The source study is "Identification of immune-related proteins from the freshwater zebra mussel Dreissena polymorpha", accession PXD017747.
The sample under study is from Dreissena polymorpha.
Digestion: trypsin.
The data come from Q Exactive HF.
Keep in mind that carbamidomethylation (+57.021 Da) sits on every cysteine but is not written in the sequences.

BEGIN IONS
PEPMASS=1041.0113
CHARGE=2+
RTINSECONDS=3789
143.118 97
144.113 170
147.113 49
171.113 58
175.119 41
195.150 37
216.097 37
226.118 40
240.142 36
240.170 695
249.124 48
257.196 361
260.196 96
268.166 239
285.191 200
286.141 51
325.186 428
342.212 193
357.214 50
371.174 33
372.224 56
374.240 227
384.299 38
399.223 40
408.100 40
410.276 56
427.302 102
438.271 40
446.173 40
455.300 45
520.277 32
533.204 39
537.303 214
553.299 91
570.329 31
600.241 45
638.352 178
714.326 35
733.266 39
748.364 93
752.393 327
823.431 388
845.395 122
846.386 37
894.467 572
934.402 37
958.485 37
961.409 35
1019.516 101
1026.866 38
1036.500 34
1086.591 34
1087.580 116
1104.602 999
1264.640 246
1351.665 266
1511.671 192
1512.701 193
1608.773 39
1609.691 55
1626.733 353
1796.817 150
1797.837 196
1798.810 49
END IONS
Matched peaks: 147.113 -> y1 +K, 260.196 -> y2 +L, 374.240 -> y3 +N, 537.303 -> y4 +Y, 638.352 -> y5 +T, 752.393 -> y6 +N, 823.431 -> y7 +A, 894.467 -> y8 +A, 1104.602 -> y10 +PI, 1264.640 -> y11 +C, 1351.665 -> y12 +S, 1626.733 -> y14 +DC, 1796.817 -> y16 +GI, 285.191 -> b2 +K[+43.0058]I, 342.212 -> b3 +G, 455.300 -> b4 +I, 570.329 -> b5 +D, 357.214 -> y3-17, 520.277 -> y4-17, 1086.591 -> y10-18, 1087.580 -> y10-17, 1609.691 -> y14-17, 268.166 -> b2-17, 325.186 -> b3-17, 438.271 -> b4-17, 553.299 -> b5-17, 845.395 -> b15-18(2+), 144.113 -> a1, 257.196 -> a2, 427.302 -> a4, 143.118 -> internal IG-28, 171.113 -> internal IG, 216.097 -> internal NT, 286.141 -> internal GID, 371.174 -> internal CPI, 399.223 -> internal IGID, 408.100 -> internal CSC, 446.173 -> internal GIDC
Proposed peptide: K[+43.0058]IGIDCSCPIAANTYNLK (90%)
Modifications: carbamylation on K1 | Calculated monoisotopic mass: 2080.0081 Da | Intensity explained: 75% | Bonds covered: 15 of 17 | Observed mass: 2080.008 Da